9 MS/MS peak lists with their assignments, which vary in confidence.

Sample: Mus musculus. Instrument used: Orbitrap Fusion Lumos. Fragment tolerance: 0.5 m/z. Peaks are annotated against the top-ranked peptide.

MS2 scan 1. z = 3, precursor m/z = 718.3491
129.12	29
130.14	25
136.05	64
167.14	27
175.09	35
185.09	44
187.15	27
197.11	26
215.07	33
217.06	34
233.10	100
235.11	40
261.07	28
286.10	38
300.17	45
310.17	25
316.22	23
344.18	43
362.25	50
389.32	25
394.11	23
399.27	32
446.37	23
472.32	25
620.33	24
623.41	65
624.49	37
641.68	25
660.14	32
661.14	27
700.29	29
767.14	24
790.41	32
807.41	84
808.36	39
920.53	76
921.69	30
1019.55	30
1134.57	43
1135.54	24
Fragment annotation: [(175.09, "y1+ +R"), (389.32, "y3+ +TI"), (623.41, "y5+ +PH"), (790.41, "y6+ +S[Phospho]"), (807.41, "y7-H3PO4+"), (920.53, "y8-H3PO4+"), (1019.55, "y9-H3PO4+"), (660.14, "y12-H3PO4++"), (767.14, "y14-H3PO4++"), (235.11, "a2+"), (700.29, "y12-H2O++ or y12-NH3++"), (136.05, "imm Y"), (921.69, "y8-H3PO4+ iso1")]
Call: FDPYTLAIDVLDS[Phospho]PHTIR
Estimated confidence: 0.99

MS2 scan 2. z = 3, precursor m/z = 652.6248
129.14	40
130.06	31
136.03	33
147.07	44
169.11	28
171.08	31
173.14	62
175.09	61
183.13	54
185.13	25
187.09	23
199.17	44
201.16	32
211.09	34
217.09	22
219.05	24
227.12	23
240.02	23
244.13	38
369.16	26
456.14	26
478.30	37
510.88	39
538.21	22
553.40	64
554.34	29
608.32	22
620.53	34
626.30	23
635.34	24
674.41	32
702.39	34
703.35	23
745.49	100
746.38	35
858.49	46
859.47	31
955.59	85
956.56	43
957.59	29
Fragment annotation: [(175.09, "y1+ +R"), (674.41, "y5+"), (858.49, "y7+ +IA"), (955.59, "y8+ +P"), (478.30, "y8++"), (608.32, "y11++ +AST"), (369.16, "b4-H3PO4+"), (185.13, "b4-H3PO4++"), (456.14, "b5-H3PO4+"), (745.49, "y6+ or y14++"), (859.47, "y7+ iso1"), (956.56, "y8+ iso1")]
Call: S[Phospho]PSDSSTASTPIAEQIER
Estimated confidence: 0.25
Lower-ranked matches: SPS[Phospho]DSSTASTPIAEQIER (prob. 0.20); SPSDS[Phospho]STASTPIAEQIER (prob. 0.10); SPSDSSTAST[Phospho]PIAEQIER (prob. 0.10)
Positional isomers that this scan does not fully resolve.

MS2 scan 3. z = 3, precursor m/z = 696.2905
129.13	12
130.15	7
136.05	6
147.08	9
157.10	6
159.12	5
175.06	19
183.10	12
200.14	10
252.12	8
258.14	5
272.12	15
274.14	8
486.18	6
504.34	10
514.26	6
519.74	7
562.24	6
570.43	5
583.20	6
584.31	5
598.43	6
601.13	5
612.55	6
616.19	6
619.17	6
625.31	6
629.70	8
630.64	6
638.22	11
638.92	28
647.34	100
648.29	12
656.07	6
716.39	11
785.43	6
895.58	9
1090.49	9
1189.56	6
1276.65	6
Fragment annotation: [(175.06, "y1+ +R"), (274.14, "y2+ +V"), (504.34, "y4+ +TE"), (619.17, "y5+ +D"), (716.39, "y6+ +P"), (200.14, "b2+ +AQ"), (157.10, "y1-H2O+"), (486.18, "y4-H2O+"), (785.43, "y7-H3PO4+"), (1090.49, "y10-H3PO4+"), (1189.56, "y11-H3PO4+"), (1276.65, "y12-H3PO4+"), (638.92, "y12-H3PO4++"), (895.58, "y17-H3PO4++"), (183.10, "b2-NH3+")]
Call: AQSSAMHSVSSMS[Phospho]PDTEVR
Estimated confidence: 0.85
Lower-ranked matches: AQSSAMHSVS[Phospho]SMSPDTEVR (prob. 0.05)
Positional isomers that this scan does not fully resolve.

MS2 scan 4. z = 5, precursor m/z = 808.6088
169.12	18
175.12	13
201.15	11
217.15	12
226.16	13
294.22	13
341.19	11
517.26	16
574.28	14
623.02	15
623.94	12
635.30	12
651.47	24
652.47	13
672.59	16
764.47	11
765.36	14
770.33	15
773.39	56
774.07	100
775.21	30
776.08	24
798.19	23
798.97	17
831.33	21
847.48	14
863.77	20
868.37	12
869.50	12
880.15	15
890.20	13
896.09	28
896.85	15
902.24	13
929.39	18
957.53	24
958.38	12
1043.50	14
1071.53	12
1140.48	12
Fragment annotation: -
Call: no reliable match

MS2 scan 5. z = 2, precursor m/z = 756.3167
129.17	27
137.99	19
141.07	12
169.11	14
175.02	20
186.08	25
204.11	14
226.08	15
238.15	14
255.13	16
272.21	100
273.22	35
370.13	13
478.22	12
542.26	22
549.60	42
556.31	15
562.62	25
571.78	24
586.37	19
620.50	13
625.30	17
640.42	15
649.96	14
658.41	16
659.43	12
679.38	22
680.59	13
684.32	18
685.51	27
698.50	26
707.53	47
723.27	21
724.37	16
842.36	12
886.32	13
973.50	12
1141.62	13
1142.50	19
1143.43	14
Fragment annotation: [(175.02, "y1+ +R"), (272.21, "y2+ +P"), (684.32, "y6+"), (129.17, "b2+ +AG"), (186.08, "b3+ +G"), (370.13, "b5+ +SP"), (586.37, "y6-H3PO4+"), (973.50, "y9-H3PO4+"), (1141.62, "y11-H3PO4+"), (169.11, "b3-NH3+"), (255.13, "b4-H2O+"), (620.50, "y11++ or b14-H3PO4++"), (1142.50, "y10+ or b13-H3PO4+"), (707.53, "p-H3PO4++")]
Call: AGGSPASYHGSTS[Phospho]PR
Estimated confidence: 0.85
Lower-ranked matches: AGGSPASYHGS[Phospho]TSPR (prob. 0.05); AGGSPASYHGST[Phospho]SPR (prob. 0.05)
Positional isomers that this scan does not fully resolve.

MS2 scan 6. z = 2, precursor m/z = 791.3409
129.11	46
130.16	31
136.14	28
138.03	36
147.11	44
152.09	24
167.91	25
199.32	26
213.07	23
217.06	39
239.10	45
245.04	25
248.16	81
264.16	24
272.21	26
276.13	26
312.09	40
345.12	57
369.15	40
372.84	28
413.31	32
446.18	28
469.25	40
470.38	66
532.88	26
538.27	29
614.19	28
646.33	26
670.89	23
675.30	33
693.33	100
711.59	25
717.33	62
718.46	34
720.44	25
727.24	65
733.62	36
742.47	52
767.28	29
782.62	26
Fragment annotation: [(147.11, "y1+ +K"), (248.16, "y2+ +T"), (345.12, "y3+ +P"), (446.18, "y4+ +T"), (717.33, "y7+ +PSS"), (312.09, "b3+ +SSH"), (129.11, "y1-H2O+"), (767.28, "b8-H3PO4+"), (742.47, "p-H3PO4++"), (782.62, "p-H2O++"), (718.46, "y7+ iso1")]
Call: SSHT[Phospho]AVSDPSSTPTK
Estimated confidence: 0.60
Lower-ranked matches: SSHTAVS[Phospho]DPSSTPTK (prob. 0.30); S[Phospho]SHTAVSDPSSTPTK (prob. 0.05)
Positional isomers that this scan does not fully resolve.

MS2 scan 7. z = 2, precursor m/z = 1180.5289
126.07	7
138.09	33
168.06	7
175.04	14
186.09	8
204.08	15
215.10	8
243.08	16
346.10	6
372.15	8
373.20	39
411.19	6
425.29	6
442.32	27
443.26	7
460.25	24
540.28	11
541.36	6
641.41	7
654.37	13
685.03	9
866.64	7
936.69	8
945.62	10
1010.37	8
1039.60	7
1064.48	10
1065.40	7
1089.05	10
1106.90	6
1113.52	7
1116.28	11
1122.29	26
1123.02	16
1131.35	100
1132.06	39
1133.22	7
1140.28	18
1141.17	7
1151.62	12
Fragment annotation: -
Call: no confident match

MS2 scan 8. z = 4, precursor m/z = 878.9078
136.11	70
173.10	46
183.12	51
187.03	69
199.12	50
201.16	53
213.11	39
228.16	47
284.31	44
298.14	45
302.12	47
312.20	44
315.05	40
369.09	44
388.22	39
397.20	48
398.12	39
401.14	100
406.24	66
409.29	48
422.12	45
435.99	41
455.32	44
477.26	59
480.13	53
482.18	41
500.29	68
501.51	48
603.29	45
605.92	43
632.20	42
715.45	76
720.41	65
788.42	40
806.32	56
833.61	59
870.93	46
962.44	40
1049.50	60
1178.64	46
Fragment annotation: -
Call: no reliable match

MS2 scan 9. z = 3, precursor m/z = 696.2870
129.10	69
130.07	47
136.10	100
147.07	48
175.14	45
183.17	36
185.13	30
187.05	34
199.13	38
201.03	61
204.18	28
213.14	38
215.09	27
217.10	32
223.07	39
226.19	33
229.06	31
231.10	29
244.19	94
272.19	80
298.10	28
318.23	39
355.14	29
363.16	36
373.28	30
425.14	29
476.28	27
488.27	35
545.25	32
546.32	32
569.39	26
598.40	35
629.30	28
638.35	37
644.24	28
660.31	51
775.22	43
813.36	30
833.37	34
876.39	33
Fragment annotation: [(175.14, "y1+ +R"), (272.19, "y2+ +P"), (373.28, "y3+ +T"), (488.27, "y4+ +D"), (660.31, "y6+ +GD"), (775.22, "y7+ +D"), (876.39, "y8+ +T"), (229.06, "b2+ +EV"), (355.14, "y3-H2O+"), (425.14, "b4-H2O+"), (629.30, "a6+")]
Call: EVVDTLS[Phospho]NGSETDGDDTPR
Estimated confidence: 0.45
Lower-ranked matches: EVVDT[Phospho]LSNGSETDGDDTPR (prob. 0.30); EVVDTLSNGS[Phospho]ETDGDDTPR (prob. 0.20)
Positional isomers that this scan does not fully resolve.